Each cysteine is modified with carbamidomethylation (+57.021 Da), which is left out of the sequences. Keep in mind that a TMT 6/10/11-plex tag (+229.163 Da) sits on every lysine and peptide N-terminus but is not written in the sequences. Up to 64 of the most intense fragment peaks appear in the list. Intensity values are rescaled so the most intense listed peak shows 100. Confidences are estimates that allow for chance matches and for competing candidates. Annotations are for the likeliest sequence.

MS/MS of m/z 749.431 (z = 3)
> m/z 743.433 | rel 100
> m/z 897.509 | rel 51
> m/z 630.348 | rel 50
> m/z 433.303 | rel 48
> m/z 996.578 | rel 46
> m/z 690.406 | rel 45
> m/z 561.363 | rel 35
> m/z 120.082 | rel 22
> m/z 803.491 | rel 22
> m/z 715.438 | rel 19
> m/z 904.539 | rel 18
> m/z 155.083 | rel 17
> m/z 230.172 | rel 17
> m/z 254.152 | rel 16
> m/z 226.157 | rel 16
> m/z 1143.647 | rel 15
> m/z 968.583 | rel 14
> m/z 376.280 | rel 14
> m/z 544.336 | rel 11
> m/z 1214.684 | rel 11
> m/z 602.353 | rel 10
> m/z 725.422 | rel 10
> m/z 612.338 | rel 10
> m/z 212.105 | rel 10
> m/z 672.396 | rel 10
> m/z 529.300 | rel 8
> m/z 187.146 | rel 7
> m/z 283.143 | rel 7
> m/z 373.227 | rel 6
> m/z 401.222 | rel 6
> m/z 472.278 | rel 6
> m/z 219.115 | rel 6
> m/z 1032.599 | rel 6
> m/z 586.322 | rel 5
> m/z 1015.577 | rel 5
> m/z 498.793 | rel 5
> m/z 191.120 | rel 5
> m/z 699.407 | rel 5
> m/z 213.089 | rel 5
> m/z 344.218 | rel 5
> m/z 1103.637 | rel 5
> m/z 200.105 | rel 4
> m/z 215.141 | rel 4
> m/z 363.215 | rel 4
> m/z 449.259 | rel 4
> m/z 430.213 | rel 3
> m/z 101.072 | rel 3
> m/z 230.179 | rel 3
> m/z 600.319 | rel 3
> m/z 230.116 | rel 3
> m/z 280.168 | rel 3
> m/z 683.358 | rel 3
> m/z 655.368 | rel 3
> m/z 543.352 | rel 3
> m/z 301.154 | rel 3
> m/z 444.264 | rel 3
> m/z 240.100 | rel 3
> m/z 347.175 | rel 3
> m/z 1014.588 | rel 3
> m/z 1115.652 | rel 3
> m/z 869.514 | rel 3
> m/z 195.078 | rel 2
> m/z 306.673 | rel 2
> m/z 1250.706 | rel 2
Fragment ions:
y1 +K 376.280
y2 +G 433.303
y3 +Q 561.363
y4 +E 690.406
y5 +L 803.491
y6 +T 904.539
y7 +Q 1032.599
y8 +A 1103.637
y9 +F 1250.706
b1 +N 344.218
b2 +Q 472.278
b3 +G 529.300
b4 +T 630.348
b5 +L 743.433
b7 +PG 897.509
b8 +V 996.578
b9 +F 1143.647
b10 +A 1214.684
y3-18 543.352
y3-17 544.336
y4-18 672.396
y6-17(2+) 444.264
y7-18 1014.588
y7-17 1015.577
b4-18 612.338
b5-18 725.422
a4 602.353
a5 715.438
a7 869.514
a8 968.583
a9 1115.652
int. PG 155.083
int. TL-28 187.146
int. FA-28 191.120
int. AQ 200.105
int. QT-18 212.105
int. TL 215.141
int. FA 219.115
int. QT 230.116
int. PGV 254.152
int. AQT-18 283.143
int. AQT 301.154
int. FAQ 347.175
int. PGVF 401.222
int. PGVFAQ 600.319
Q immonium 101.072
F immonium 120.082
whole tag 230.172
Potential peptides:
  NQGTLPGVFAQTLEQGK - firm, 99%
Modified residues: only the fixed ones; Molecular formula: C94[13C]8H166N24[15N]2O30; Monoisotopic mass: 2245.2472 Da; Intensity explained: 91%; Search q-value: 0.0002; From protein: Carbamoyl phosphate synthase small chain (carA, B8FT11); Species: Desulfitobacterium hafniense; Observed mass: 2245.271 Da; Order not fixed by the main ion series: P6-G7

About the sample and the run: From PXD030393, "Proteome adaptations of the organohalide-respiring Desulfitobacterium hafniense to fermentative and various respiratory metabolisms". Sampled organism(s): Desulfitobacterium hafniense DCB-2. Sample conditions: strain: DCB-2; material: cells; extract: OFF-Gel peptide fraction; fraction: 07. The enzyme used for digestion was trypsin. Data were collected with HCD fragmentation on Orbitrap Fusion Lumos.